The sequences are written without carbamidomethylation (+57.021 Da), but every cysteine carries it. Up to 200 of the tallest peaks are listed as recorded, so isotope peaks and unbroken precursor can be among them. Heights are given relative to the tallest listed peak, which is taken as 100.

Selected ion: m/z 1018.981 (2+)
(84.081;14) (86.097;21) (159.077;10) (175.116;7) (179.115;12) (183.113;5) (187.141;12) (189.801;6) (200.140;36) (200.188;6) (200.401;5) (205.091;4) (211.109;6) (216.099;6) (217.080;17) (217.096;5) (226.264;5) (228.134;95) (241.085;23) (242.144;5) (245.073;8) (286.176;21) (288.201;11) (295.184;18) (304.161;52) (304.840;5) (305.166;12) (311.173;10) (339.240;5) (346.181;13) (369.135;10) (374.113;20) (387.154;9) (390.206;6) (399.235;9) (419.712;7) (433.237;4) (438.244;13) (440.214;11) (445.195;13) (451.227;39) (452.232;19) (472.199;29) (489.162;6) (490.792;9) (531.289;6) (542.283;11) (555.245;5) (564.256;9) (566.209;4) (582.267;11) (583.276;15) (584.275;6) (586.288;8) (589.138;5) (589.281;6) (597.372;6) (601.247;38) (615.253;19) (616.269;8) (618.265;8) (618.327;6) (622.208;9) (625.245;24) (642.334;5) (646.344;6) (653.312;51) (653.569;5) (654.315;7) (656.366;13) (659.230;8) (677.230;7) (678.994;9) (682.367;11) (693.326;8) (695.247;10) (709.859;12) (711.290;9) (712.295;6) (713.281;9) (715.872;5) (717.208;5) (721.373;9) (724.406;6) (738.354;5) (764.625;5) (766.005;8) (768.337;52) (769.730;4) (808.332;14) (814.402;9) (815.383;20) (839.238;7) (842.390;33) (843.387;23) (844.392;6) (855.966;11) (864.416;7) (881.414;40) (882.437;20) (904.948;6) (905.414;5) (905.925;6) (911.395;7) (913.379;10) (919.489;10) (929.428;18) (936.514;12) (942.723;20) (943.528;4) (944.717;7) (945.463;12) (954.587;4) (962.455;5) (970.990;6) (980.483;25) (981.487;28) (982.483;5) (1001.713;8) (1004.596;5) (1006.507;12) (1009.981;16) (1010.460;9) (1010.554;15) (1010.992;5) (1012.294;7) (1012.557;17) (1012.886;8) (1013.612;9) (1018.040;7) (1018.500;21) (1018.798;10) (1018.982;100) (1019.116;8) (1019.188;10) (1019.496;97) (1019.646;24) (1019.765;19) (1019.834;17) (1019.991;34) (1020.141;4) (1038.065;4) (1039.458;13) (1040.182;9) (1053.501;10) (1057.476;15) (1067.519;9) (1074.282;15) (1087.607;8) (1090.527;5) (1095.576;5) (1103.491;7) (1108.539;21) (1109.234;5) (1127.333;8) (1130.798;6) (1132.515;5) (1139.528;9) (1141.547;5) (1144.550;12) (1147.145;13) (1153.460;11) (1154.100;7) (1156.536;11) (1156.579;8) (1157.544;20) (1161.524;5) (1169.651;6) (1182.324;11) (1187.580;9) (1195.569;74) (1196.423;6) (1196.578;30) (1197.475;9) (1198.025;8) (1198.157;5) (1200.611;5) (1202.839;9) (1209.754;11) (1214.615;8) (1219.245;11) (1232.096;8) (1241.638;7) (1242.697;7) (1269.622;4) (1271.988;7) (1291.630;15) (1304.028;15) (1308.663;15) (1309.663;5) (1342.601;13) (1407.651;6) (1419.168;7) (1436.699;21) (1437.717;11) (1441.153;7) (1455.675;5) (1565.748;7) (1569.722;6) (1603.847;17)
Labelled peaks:
- y1 +R, 175.116
- y2 +E, 304.161
- y3 +F, 451.227
- y4 +M, 582.267
- y5 +A, 653.312
- y6 +D, 768.337
- y7 +L, 881.414
- y8 +V, 980.483
- y9 +Q, 1108.539
- y10 +S, 1195.569
- y11 +L, 1308.663
- y12 +Q, 1436.699
- y13 +E, 1565.748
- y15++ +DE, 905.414
- b2 +NL, 228.134
- b4 +DE, 472.199
- b5 +E, 601.247
- b7 +QL, 842.390
- b8 +S, 929.428
- b9 +Q, 1057.476
- b10 +V, 1156.536
- b11 +L, 1269.622
- b13 +DA, 1455.675
- y4-H2O, 564.256
- y8-H2O, 962.455
- y9-H2O, 1090.527
- y10-H2O++, 589.281
- y11-NH3, 1291.630
- y12-H2O++, 709.859
- b2-NH3, 211.109
- b6-H2O, 711.290
- b8-H2O, 911.395
- b9-H2O, 1039.458
- b10-NH3, 1139.528
- b14-NH3, 1569.722
- a2, 200.140
- a11, 1241.638
- prec-H2O++, 1009.981
- prec-NH3++, 1010.460
- prec++, 1018.982
- int SQ, 216.099
- immonium L/I, 86.097
- y2 iso1, 305.166
- y3 iso1, 452.232
- y5 iso1, 654.315
- b6-H2O iso1, 712.295
- b7 iso1, 843.387
- b7 iso2, 844.392
- y8 iso1, 981.487
- y8 iso2, 982.483
- y10 iso1, 1196.578
- y11 iso1, 1309.663
Matches:
- NLDEEQLSQVLDAMFER (99%)
Modified residues: none | Elemental formula: C86H137N23O32S | Share of listed intensity explained: 42% | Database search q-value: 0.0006 | Taxon: Equus caballus | Precursor neutral mass: 2035.947 Da | Order not fixed by the main ion series: N1-L2, D3-E4

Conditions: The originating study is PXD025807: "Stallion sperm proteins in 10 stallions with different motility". The sample was obtained from Equus caballus. Recorded for this sample: material: spermatozoa; method: reversed-phase UHPLC, positive ESI, Q-TOF, auto MS/MS, label-free. Protein cleavage by trypsin. Acquired with CID fragmentation.